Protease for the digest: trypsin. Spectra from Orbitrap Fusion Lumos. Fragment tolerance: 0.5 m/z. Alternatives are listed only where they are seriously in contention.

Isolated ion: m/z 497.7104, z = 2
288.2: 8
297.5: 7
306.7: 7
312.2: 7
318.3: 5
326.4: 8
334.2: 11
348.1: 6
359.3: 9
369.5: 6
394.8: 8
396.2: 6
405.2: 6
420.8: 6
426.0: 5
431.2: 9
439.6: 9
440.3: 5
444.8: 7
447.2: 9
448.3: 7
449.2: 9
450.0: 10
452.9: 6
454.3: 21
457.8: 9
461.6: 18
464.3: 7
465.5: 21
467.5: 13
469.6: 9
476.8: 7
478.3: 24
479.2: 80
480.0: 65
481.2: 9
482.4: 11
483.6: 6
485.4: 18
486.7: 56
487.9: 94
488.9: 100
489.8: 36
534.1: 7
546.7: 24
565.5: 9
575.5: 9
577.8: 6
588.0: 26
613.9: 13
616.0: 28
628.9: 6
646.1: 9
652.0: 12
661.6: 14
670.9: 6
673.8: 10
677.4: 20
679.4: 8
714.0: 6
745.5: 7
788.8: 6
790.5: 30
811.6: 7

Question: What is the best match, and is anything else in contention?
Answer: GM[+15.9949]EDVEGNK (99%)

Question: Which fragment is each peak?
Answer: 318.3 -> y3; 334.2 -> b3; 447.2 -> y4; 449.2 -> b4; 469.6 -> y8^2; 488.9 -> precursor-H2O^2; 661.6 -> y6; 677.4 -> b6; 790.5 -> y7

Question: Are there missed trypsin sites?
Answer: Missed cleavages: none.

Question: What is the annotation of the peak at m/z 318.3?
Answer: What appears at m/z 318.3 is y3, namely the last 3 residues (GNK), charge 1+.